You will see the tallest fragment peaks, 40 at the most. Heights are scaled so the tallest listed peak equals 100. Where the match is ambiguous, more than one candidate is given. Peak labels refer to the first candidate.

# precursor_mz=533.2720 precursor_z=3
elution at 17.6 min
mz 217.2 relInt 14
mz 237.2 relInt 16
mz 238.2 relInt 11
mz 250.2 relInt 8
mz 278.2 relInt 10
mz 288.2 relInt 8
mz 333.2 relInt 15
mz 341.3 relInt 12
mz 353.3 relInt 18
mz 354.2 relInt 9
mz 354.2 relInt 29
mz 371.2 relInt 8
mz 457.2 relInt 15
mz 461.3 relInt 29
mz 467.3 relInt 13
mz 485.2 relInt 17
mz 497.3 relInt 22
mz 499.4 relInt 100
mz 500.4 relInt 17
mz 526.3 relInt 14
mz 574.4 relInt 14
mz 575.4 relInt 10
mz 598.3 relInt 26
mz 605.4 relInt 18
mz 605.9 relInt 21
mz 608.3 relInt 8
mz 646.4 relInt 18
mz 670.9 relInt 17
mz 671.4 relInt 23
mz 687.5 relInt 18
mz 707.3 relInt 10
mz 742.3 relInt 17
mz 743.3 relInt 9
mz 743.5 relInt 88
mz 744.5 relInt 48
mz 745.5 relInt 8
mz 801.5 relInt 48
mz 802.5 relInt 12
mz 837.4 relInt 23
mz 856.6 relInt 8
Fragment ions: 250.2: y5^2, 371.2: b3-H2O, 497.3: y9^2, 499.4: y5, 500.4: y5+i, 605.4: y11^2 or b5, 646.4: y6, 670.9: y12^2, 742.3: b6, 743.3: b6+i, 743.5: y7, 744.5: y7+i, 837.4: b7-H2O, 856.6: y8
Matches:
#1 EQMSEHIPFPIAAK: confident
PTMs: none | Molecular formula: C72H112N18O21S | Monoisotopic mass: 1596.7970 Da | Precursor error: -1.8 ppm | Explained intensity: 48% | Bond coverage: 6 of 13 | Protein: Lethal(2) giant larvae protein homolog SRO7 (SRO7, Q12038) | Protein positions: 846-859 | Taxon: Saccharomyces cerevisiae | Residues the ladder does not order: E1-Q2, M3-E5, P10-K14

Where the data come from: Sample source (organism): Saccharomyces cerevisiae. The sample: strain: BY4741; material: isolated vacuoles; genotype: vps35 deletion; time: stationary phase. Cleavage enzyme: trypsin. Fragment m/z values are accurate only to about 0.5.